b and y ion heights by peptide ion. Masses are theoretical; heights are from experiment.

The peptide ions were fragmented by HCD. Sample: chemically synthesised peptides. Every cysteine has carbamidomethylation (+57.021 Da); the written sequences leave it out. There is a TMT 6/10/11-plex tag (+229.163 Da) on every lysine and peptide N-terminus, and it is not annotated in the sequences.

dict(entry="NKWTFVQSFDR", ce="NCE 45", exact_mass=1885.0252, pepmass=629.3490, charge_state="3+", msms={175.119: (1.000, "y(1)"), 290.146: (0.060, "y(2)"), 344.213: (0.230, "b(1)"), 351.239: (0.160, "b(2)++"), 437.214: (0.060, "y(3)"), 444.279: (0.160, "b(3)++"), 494.803: (0.470, "b(4)++"), 524.246: (0.100, "y(4)"), 568.337: (0.360, "b(5)++"), 617.871: (0.090, "b(6)++"), 652.305: (0.100, "y(5)"), 681.900: (0.070, "b(7)++"), 701.471: (0.070, "b(2)"), 751.373: (0.100, "y(6)"), 856.464: (0.020, "b(10)++"), 887.550: (0.040, "b(3)"), 898.442: (0.110, "y(7)"), 988.598: (0.040, "b(4)"), 999.489: (0.120, "y(8)"), 1135.666: (0.020, "b(5)"), 1185.569: (0.090, "y(9)")})

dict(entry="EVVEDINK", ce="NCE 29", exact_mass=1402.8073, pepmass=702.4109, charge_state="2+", msms={359.213: (0.520, "b(1)"), 376.276: (0.230, "y(1)"), 458.281: (0.490, "b(2)"), 490.319: (0.270, "y(2)"), 557.350: (0.380, "b(3)"), 603.403: (0.930, "y(3)"), 686.392: (0.340, "b(4)"), 718.430: (0.340, "y(4)"), 801.419: (1.000, "b(5)"), 847.472: (0.390, "y(5)"), 914.503: (0.220, "b(6)"), 946.541: (0.410, "y(6)"), 1028.546: (0.130, "b(7)"), 1045.609: (0.320, "y(7)")})

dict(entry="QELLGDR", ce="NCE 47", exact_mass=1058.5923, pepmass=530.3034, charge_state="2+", msms={175.119: (1.000, "y(1)"), 290.146: (0.030, "y(2)"), 347.167: (0.080, "y(3)"), 358.229: (0.300, "b(1)"), 460.251: (0.070, "y(4)"), 487.271: (0.700, "b(2)"), 573.336: (0.120, "y(5)"), 600.355: (0.270, "b(3)"), 702.378: (0.050, "y(6)"), 713.440: (0.040, "b(4)"), 770.461: (0.020, "b(5)")})

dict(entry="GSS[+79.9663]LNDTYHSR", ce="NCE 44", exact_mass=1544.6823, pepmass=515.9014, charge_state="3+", msms={175.119: (1.000, "y(1)"), 200.109: (0.260, "y(3)++"), 262.151: (0.610, "y(2)"), 281.640: (0.150, "y(4)++"), 287.192: (0.370, "b(1)"), 374.224: (0.160, "b(2)"), 399.210: (0.870, "y(3)"), 562.273: (0.540, "y(4)"), 663.321: (0.310, "y(5)"), 778.348: (0.140, "y(6)")})

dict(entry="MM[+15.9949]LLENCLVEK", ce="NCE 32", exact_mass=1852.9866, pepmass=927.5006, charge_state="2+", msms={361.211: (0.556, "b(1)"), 376.276: (1.000, "y(1)"), 505.318: (0.778, "y(2)"), 508.246: (0.222, "b(2)"), 604.387: (0.444, "y(3)"), 621.330: (0.222, "b(3)"), 717.471: (0.222, "y(4)"), 734.414: (0.222, "b(4)"), 863.457: (0.222, "b(5)"), 877.501: (0.222, "y(5)"), 977.500: (0.111, "b(6)"), 991.544: (0.444, "y(6)"), 1120.587: (0.444, "y(7)"), 1233.671: (0.333, "y(8)"), 1346.755: (0.111, "y(9)"), 1349.683: (0.111, "b(9)"), 1478.725: (0.111, "b(10)")})

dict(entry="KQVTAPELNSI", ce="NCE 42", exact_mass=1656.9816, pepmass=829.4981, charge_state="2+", msms={132.102: (0.088, "y(1)"), 219.134: (0.213, "y(2)"), 333.177: (0.025, "y(3)"), 493.824: (1.000, "b(5)++"), 542.350: (0.163, "b(6)++"), 587.428: (0.325, "b(1)"), 606.871: (0.650, "b(7)++"), 663.413: (0.050, "b(8)++"), 672.356: (0.013, "y(6)"), 715.487: (0.313, "b(2)"), 720.435: (0.038, "b(9)++"), 814.555: (0.200, "b(3)"), 915.603: (0.237, "b(4)"), 986.640: (0.175, "b(5)"), 1212.735: (0.062, "b(7)")})

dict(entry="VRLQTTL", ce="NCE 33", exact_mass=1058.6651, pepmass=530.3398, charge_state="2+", msms={132.102: (0.190, "y(1)"), 233.150: (0.460, "y(2)"), 329.239: (0.090, "b(1)"), 334.197: (0.070, "y(3)"), 363.745: (0.340, "b(4)++"), 414.269: (0.490, "b(5)++"), 462.256: (0.030, "y(4)"), 464.793: (1.000, "b(6)++"), 485.340: (0.050, "b(2)"), 598.424: (0.100, "b(3)"), 726.482: (0.170, "b(4)"), 827.530: (0.100, "b(5)"), 928.578: (0.070, "b(6)")})

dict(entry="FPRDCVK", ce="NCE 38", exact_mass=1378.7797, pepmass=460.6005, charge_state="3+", msms={315.700: (0.120, "b(3)++"), 318.191: (0.010, "y(3)++"), 373.213: (0.340, "b(4)++"), 376.276: (1.000, "y(1)"), 377.239: (0.460, "b(1)"), 453.229: (0.090, "b(5)++"), 474.291: (0.010, "b(2)"), 475.344: (0.350, "y(2)"), 502.281: (0.360, "y(6)++"), 635.375: (0.220, "y(3)"), 745.419: (0.040, "b(4)"), 750.402: (0.120, "y(4)"), 1004.518: (0.010, "b(6)")})

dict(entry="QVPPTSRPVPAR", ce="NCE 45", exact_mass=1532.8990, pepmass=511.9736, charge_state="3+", msms={172.108: (0.020, "y(3)++"), 175.119: (0.850, "y(1)"), 246.156: (0.040, "y(2)"), 343.209: (0.250, "y(3)"), 358.229: (0.990, "b(1)"), 391.735: (0.030, "y(7)++"), 442.277: (0.040, "y(4)"), 457.297: (1.000, "b(2)"), 490.785: (0.060, "y(9)++"), 498.295: (0.070, "b(7)++"), 539.330: (0.640, "y(5)"), 546.822: (0.040, "b(8)++"), 554.350: (0.020, "b(3)"), 588.846: (0.030, "y(11)++"), 596.356: (0.040, "b(9)++"), 680.401: (0.030, "b(11)++"), 839.482: (0.020, "b(6)"), 980.564: (0.040, "y(9)"), 1077.616: (0.050, "y(10)"), 1176.685: (0.050, "y(11)")})

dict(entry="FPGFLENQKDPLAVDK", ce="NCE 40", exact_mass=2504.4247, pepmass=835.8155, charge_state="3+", msms={376.276: (1.000, "y(1)"), 377.239: (0.880, "b(1)"), 474.291: (0.050, "b(2)"), 491.303: (0.280, "y(2)"), 531.313: (0.080, "b(3)"), 590.371: (0.200, "y(3)"), 661.408: (0.230, "y(4)"), 672.419: (0.020, "y(8)++"), 678.381: (0.140, "b(4)"), 736.448: (0.010, "y(9)++"), 760.437: (0.020, "b(9)++"), 774.492: (0.050, "y(5)"), 791.465: (0.070, "b(5)"), 793.469: (0.030, "y(10)++"), 817.951: (0.180, "b(10)++"), 857.991: (0.020, "y(11)++"), 871.545: (0.540, "y(6)"), 914.533: (0.020, "y(12)++"), 920.508: (0.050, "b(6)"), 923.019: (0.010, "b(12)++"), 958.538: (0.020, "b(13)++"), 986.572: (0.070, "y(7)"), 1034.551: (0.030, "b(7)"), 1065.104: (0.060, "y(15)++"), 1162.609: (0.040, "b(8)"), 1343.830: (0.010, "y(8)")})

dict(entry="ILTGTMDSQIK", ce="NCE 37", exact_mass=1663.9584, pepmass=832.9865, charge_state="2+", msms={343.254: (1.000, "b(1)"), 376.276: (1.000, "y(1)"), 456.338: (0.378, "b(2)"), 489.360: (0.243, "y(2)"), 557.386: (0.189, "b(3)"), 617.418: (0.081, "y(3)"), 704.450: (0.487, "y(4)"), 715.455: (0.162, "b(5)"), 819.477: (0.135, "y(5)"), 846.496: (0.081, "b(6)"), 950.518: (0.135, "y(6)"), 961.523: (0.406, "b(7)"), 1048.555: (0.081, "b(8)"), 1051.566: (0.162, "y(7)"), 1108.587: (0.189, "y(8)"), 1176.613: (0.162, "b(9)"), 1209.635: (0.297, "y(9)"), 1289.697: (0.189, "b(10)"), 1322.719: (0.297, "y(10)")})

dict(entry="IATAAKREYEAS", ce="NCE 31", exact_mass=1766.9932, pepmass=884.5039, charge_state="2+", msms={343.254: (0.370, "b(1)"), 414.291: (0.160, "b(2)"), 515.339: (0.110, "b(3)"), 585.890: (0.170, "b(7)++"), 586.376: (0.110, "b(4)"), 650.411: (0.270, "b(8)++"), 657.413: (0.040, "b(5)"), 713.380: (0.050, "y(11)++"), 731.943: (0.160, "b(9)++"), 754.337: (0.040, "y(6)"), 796.464: (1.000, "b(10)++"), 831.983: (0.690, "b(11)++"), 1014.671: (0.040, "b(6)"), 1111.594: (0.030, "y(7)"), 1182.632: (0.050, "y(8)"), 1253.669: (0.090, "y(9)"), 1354.716: (0.100, "y(10)"), 1425.754: (0.240, "y(11)")})